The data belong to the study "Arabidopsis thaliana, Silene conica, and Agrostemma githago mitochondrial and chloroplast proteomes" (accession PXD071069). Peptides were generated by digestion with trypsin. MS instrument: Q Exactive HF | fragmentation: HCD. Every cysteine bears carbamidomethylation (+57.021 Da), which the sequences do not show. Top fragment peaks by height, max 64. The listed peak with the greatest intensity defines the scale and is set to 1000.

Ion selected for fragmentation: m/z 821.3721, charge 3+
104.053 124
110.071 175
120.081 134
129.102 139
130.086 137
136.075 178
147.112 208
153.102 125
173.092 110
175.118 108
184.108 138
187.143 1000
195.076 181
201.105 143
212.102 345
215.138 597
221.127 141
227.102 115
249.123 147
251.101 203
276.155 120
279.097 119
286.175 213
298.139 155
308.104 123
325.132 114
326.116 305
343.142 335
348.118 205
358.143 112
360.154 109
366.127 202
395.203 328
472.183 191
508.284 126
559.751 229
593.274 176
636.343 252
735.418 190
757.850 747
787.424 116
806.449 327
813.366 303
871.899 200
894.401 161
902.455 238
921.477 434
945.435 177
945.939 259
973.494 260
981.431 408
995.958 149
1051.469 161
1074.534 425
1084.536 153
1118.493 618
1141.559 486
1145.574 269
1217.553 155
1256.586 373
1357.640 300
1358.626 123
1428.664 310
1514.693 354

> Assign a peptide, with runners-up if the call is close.
NPMETFVEPEAVHSSVDESTEK
Confidence in the match: 0.99

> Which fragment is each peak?
y14++ at 757.850, y10 at 1118.493, y9 at 981.431, y14 at 1514.693, b2 at 212.102, b3 at 343.142, int AVHS at 395.203, b3-NH3 at 326.116, y15-H2O++ at 813.366, y17++ isotope at 945.939, y10++ at 559.751, y1 at 147.112, y16++ at 871.899, b4 at 472.183, b2-NH3 at 195.076, y17++ at 945.435, y5 at 593.274, immonium H at 110.071, y8 at 894.401, y19-H2O++ at 1051.469, int PEA at 298.139, y11 at 1217.553, y18++ at 995.958, int TF at 249.123, int TF-CO at 221.127, y1-H2O at 129.102, a2 at 184.108, y1-NH3 at 130.086, immonium F at 120.081, immonium M at 104.053, y2 at 276.155, int EP at 227.102, b3-H2O at 325.132, int PME at 358.143

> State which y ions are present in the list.
y1, y2, y5, y8, y9, y10, y11, y14, y16, y17 and y18.

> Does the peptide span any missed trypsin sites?
The peptide contains none.